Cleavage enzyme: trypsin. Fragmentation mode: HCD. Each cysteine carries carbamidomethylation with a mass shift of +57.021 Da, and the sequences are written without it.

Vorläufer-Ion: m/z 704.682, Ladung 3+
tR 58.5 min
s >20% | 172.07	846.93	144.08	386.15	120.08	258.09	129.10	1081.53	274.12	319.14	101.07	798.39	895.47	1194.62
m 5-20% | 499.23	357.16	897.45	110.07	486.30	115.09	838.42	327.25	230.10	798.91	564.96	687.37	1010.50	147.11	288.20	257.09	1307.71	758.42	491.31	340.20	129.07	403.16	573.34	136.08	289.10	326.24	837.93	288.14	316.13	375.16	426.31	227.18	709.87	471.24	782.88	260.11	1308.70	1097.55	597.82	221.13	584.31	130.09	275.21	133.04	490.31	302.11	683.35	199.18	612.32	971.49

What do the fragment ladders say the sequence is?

Precursor record: m/z 704.682 | charge 3+ | neutral mass 2111.024 Da.

y ladder, read from the C-terminal end, beginning with water plus a proton (19.018):
y1 147.11: +128.09 = K
y2 275.21: +128.10 = K
y4 486.30: +211.09 = a gap (could be N + P, in either order)
y5 573.34: +87.04 = S
y6 687.37: +114.03 = N
y7 758.42: +71.05 = A
y8 895.47: +137.05 = H
y9 1010.50: +115.03 = D
y10 1081.53: +71.03 = A
y11 1194.62: +113.09 = L/I
y12 1307.71: +113.09 = L/I
From the final y ion to the whole peptide (MH+): 804.32 = an unresolved gap

Take a proton (1.007) as the start and read the b series from the N-terminus:
b ion 172.07: +171.06 = a gap (could be G + N, in either order)
b ion 319.14: +147.07 = F

The complement of y 1307.71 lies 486.19 from b 319.14: an unresolved gap

Combined: {171.06}F{486.19}LLADHANS{211.09}KK. These steps give only the mass of each gap. L is written for L/I.

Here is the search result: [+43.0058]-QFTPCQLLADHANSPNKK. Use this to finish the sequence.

171.06: [+43.0058]-Q, 171.064 by calculation
486.19: TPC[+57.0215]Q, 486.190 by calculation
211.09: PN, 211.096 by calculation
Whole peptide: calculated 2111.022 Da, measured 2111.024.

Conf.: firm
Annotation:
101.07  imm Q
110.07  imm H
120.08  imm F
129.10  y1-H2O
130.09  y1-NH3
133.04  imm C(cam)
144.08  a1
147.11  y1
172.07  b1
199.18  int. LL-CO
227.18  int. LL
230.10  int. PC-CO
258.09  int. PC
275.21  y2
289.10  int. CQ
302.11  b2-NH3
319.14  b2
340.20  int. PNK
386.15  int. PCQ
403.16  b3-NH3
486.30  y4
499.23  b4-H2O
564.96  y15^3
573.34  y5
597.82  y11^2
612.32  int. PCQLL
683.35  int. PCQLLA
687.37  y6
709.87  y13-NH3^2
758.42  y7
798.39  y14^2
837.93  y15-H2O^2
838.42  y15-NH3^2
846.93  y15^2
895.47  y8
897.45  y16^2
1010.50  y9
1081.53  y10
1194.62  y11
1307.71  y12